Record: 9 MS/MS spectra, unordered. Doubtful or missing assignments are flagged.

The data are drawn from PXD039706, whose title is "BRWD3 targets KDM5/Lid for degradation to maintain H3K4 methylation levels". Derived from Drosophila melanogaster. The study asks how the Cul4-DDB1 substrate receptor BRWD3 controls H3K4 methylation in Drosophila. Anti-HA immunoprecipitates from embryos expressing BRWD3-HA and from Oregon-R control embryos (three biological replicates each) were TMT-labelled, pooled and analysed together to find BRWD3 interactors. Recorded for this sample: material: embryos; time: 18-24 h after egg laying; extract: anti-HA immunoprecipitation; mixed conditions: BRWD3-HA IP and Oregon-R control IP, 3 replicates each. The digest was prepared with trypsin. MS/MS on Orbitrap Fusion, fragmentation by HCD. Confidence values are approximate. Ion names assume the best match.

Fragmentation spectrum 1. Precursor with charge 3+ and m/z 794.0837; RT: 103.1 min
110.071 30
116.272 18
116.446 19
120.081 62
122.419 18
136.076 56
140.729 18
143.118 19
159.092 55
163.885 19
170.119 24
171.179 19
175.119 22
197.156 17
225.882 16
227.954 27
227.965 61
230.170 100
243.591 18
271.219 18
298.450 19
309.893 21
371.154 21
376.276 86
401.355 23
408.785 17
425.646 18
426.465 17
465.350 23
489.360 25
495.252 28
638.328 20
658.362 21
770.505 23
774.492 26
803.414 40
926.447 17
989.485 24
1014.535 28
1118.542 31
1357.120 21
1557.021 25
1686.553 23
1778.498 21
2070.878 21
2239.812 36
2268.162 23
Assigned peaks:
376.276	y1
489.360	y2
774.492	y5
803.414	b5
989.485	b6
1118.542	b7
159.092	immonium W
230.170	intact tag
First choice: (+229.16)-EM(+15.99)SPLWEMVQEGIDLK(+229.16) as its M+1 isotope (0.85); else (+229.16)-EMSP(+15.99)LWEMVQEGIDLK(+229.16) as its M+1 isotope (0.05)

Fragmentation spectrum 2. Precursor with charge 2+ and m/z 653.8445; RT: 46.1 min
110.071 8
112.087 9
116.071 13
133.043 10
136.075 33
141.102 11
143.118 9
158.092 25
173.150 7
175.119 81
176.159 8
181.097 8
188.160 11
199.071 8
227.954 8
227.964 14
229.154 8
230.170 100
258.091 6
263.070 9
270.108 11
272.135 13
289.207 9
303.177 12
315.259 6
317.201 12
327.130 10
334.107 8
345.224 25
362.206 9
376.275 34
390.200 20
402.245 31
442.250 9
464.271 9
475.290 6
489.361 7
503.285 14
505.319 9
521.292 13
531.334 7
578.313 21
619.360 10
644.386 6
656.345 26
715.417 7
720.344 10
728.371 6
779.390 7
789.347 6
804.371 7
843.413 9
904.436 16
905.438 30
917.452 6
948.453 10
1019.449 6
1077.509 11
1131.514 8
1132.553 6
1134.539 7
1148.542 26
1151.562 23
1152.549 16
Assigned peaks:
175.119	y1
402.245	y3
728.371	y6
317.201	b1
464.271	b2
521.292	b3
578.313	b4
904.436	b7
158.092	y1-NH3
272.135	y2-NH3
503.285	b3-H2O
289.207	a1
327.130	int PND
112.087	immonium R-NH3
230.170	intact tag
905.438	b7 isotope
First choice: (+229.16)-SFGGPNDLNR as its M+1 isotope (0.99)

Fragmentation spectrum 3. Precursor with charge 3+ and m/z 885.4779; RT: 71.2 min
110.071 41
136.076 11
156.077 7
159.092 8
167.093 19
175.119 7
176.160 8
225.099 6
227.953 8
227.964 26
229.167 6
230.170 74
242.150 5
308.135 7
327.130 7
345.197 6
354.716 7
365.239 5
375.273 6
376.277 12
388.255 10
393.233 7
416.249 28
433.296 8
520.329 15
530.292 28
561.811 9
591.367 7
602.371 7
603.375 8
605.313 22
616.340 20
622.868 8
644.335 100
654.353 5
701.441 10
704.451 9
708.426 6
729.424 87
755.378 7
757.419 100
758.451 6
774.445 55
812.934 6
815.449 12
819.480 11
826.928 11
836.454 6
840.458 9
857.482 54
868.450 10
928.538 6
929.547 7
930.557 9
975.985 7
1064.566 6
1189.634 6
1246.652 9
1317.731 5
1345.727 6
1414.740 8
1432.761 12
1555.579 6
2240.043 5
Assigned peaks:
376.277	y1
433.296	y2
520.329	y3
591.367	y4
704.451	y5
819.480	y6
393.233	b1
605.313	b3
815.449	b5
928.538	b6
561.811	b7^2+
654.353	b9^2+
755.378	b11^2+
975.985	b15^2+
365.239	a1
110.071	immonium H
136.076	immonium Y
230.170	intact tag
929.547	b6 isotope
First choice: (+229.16)-YPDPLIH(+57.02)ANDSVQVDIASGK(+229.16) (0.90)

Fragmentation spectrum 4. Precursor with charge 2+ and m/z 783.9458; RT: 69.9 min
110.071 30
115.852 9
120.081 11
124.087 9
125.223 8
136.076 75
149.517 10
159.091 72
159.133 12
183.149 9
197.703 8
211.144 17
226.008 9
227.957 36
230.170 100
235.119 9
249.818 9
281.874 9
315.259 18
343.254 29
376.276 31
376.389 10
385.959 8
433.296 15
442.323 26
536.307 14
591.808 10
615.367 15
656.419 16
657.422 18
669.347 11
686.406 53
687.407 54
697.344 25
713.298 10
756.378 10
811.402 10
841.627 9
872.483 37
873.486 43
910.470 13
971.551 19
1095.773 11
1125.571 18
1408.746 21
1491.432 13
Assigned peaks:
376.276	y1
536.307	y2
811.402	y5
910.470	y6
343.254	b1
442.323	b2
656.419	b4
315.259	a1
230.170	intact tag
657.422	b4 isotope
First choice: (+229.16)-LVVDVGSMC(+57.02)K(+229.16) as its M+1 isotope (0.99)

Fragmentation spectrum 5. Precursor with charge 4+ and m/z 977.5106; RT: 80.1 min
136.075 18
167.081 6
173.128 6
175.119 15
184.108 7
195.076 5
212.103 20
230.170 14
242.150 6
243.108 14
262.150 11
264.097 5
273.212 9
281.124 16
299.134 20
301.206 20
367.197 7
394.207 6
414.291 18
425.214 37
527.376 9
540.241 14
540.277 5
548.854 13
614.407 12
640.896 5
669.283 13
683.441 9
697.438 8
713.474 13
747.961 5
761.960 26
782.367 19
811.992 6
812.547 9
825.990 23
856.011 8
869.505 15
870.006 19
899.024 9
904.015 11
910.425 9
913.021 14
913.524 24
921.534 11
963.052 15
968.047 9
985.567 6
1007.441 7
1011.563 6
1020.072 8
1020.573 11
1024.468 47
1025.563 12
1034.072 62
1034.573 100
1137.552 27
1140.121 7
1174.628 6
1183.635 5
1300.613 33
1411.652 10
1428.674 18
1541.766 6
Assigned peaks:
175.119	y1
262.150	y2
425.214	y3
540.241	y4
669.283	y5
782.367	y6
910.425	y7
1024.468	y8
1137.552	y9
1300.613	y10
1428.674	y11
1541.766	y12
301.206	b1
414.291	b2
527.376	b3
614.407	b4
713.474	b5
812.547	b6
548.854	b8^2+
640.896	b10^2+
697.438	b11^2+
761.960	b12^2+
825.990	b13^2+
869.505	b14^2+
913.021	b15^2+
1034.072	b17^2+
1007.441	y8-NH3
1411.652	y11-NH3
904.015	b15-H2O^2+
968.047	b16-H2O^2+
1025.563	b17-NH3^2+
1174.628	b20-NH3^2+
273.212	a1
184.108	int NP-CO
212.103	int NP
242.150	int LQ
243.108	int QN
281.124	int PNS-H2O
299.134	int PNS
540.277	int PNSLQ
136.075	immonium Y
230.170	intact tag
870.006	b14^2+ isotope
913.524	b15^2+ isotope
1034.573	b17^2+ isotope
First choice: (+229.16)-AILSVVQRPSIEQSSQNPNSLQYINQLEDYSR as its M+1 isotope (0.80); else (+229.16)-AILSVVQRPSIEQSSQNPN(+0.98)SLQYINQLEDYSR (0.05)

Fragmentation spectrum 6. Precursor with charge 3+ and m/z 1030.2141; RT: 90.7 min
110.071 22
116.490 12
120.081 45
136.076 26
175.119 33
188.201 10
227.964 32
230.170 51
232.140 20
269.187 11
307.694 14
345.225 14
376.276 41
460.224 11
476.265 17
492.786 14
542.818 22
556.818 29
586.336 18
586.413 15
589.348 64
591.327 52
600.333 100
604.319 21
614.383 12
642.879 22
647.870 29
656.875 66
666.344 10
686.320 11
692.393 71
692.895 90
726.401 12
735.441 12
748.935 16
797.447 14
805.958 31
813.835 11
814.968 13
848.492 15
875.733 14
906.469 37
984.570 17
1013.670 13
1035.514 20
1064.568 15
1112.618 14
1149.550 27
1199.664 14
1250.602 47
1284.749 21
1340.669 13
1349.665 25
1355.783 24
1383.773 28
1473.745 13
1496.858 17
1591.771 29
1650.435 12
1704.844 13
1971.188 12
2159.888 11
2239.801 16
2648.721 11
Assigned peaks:
175.119	y1
232.140	y2
345.225	y3
476.265	y4
589.348	y5
906.469	y8
1035.514	y9
1149.550	y10
1250.602	y11
1349.665	y12
1591.771	y14
1704.844	y15
614.383	b3
307.694	b3^2+
984.570	b6
492.786	b6^2+
1112.618	b7
556.818	b7^2+
1199.664	b8
600.333	b8^2+
656.875	b9^2+
1383.773	b10
692.393	b10^2+
1496.858	b11
748.935	b11^2+
805.958	b12^2+
726.401	b4-NH3
591.327	b8-H2O^2+
647.870	b9-H2O^2+
797.447	b12-NH3^2+
1355.783	a10
230.170	intact tag
692.895	b10^2+ isotope
First choice: (+229.16)-LRDELQQSLAINQVTNETTDLMLGR as its M+1 isotope (0.99)

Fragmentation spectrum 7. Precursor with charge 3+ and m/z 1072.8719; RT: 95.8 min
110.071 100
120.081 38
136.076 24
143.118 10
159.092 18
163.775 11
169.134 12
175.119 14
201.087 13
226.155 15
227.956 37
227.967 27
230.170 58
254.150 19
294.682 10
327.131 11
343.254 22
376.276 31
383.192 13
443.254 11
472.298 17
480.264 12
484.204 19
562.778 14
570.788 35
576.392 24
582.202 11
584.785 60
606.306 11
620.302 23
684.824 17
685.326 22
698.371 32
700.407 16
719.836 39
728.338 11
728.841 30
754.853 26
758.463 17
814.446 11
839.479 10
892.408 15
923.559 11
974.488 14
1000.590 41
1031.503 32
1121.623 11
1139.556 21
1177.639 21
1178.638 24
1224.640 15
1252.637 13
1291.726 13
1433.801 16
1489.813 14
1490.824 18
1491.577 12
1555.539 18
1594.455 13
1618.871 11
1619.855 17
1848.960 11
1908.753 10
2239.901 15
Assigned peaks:
175.119	y1
1177.639	y9
1489.813	y13
1618.871	y14
343.254	b1
472.298	b2
700.407	b4
814.446	b5
974.488	b6
1031.503	b7
584.785	b8^2+
620.302	b9^2+
684.824	b10^2+
728.338	b11^2+
892.408	b15^2+
719.836	b11-NH3^2+
754.853	b12-H2O^2+
110.071	immonium H
136.076	immonium Y
159.092	immonium W
230.170	intact tag
685.326	b10^2+ isotope
728.841	b11^2+ isotope
1178.638	y9 isotope
1490.824	y13 isotope
First choice: (+229.16)-IEVENC(+57.02)GHAESAAEGAALGIWLYQELR as its M+1 isotope (0.50); else (+229.16)-IEVENC(+57.02)GHAESAAEGAALGIWIYQELR as its M+1 isotope (0.50)

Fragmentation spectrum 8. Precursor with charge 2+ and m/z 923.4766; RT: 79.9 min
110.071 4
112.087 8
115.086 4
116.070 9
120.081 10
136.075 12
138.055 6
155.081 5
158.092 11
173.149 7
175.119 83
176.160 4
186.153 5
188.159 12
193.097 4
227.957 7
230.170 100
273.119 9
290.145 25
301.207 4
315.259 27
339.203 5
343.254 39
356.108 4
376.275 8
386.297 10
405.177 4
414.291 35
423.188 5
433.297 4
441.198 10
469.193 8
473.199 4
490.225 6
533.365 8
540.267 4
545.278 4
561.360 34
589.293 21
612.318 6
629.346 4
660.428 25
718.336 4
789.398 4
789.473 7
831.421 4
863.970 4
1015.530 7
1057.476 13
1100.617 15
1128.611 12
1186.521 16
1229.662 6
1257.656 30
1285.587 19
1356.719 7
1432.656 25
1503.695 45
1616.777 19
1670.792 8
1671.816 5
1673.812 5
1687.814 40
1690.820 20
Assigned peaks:
175.119	y1
290.145	y2
490.225	y4
589.293	y5
718.336	y6
831.421	y7
1057.476	y9
1186.521	y10
1285.587	y11
1432.656	y12
1503.695	y13
343.254	b1
414.291	b2
561.360	b3
660.428	b4
789.473	b5
1015.530	b7
1128.611	b8
1257.656	b9
1356.719	b10
1671.816	b13
158.092	y1-NH3
273.119	y2-NH3
473.199	y4-NH3
315.259	a1
386.297	a2
533.365	a3
1100.617	a8
1229.662	a9
356.108	int ED(-18.01)E
469.193	int ED(-18.01)EL
112.087	immonium R-NH3
120.081	immonium F
230.170	intact tag
First choice: (+229.16)-LAFVED(-18.01)ELEVAEDR (0.65); else (+229.16)-LAFVEDE(-18.01)LEVAEDR (0.25)

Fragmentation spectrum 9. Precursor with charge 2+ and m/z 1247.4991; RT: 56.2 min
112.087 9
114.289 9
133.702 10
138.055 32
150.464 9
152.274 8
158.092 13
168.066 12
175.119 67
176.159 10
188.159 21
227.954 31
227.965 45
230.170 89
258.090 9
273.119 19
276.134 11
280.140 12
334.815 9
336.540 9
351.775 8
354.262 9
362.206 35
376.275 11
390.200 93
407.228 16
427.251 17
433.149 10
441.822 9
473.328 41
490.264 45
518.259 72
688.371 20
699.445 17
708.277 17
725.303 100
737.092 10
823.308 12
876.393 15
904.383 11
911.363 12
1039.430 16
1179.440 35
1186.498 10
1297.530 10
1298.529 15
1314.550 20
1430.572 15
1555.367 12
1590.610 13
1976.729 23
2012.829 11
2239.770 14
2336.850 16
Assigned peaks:
175.119	y1
725.303	y5
911.363	y7
1039.430	y9
1186.498	y10
1314.550	y11
390.200	b1
518.259	b2
904.383	b5
1179.440	b7
158.092	y1-NH3
273.119	y2-NH3
433.149	y3-NH3
708.277	y5-NH3
823.308	y6-NH3
1297.530	y11-NH3
362.206	a1
490.264	a2
876.393	a5
258.090	int PC(+57.02)
276.134	int QF
112.087	immonium R-NH3
230.170	intact tag
1298.529	y11-NH3 isotope
First choice: (+229.16)-C(+57.02)QPC(+57.02)EC(+57.02)DQFGAADFQC(+57.02)DR as its M+1 isotope (0.99)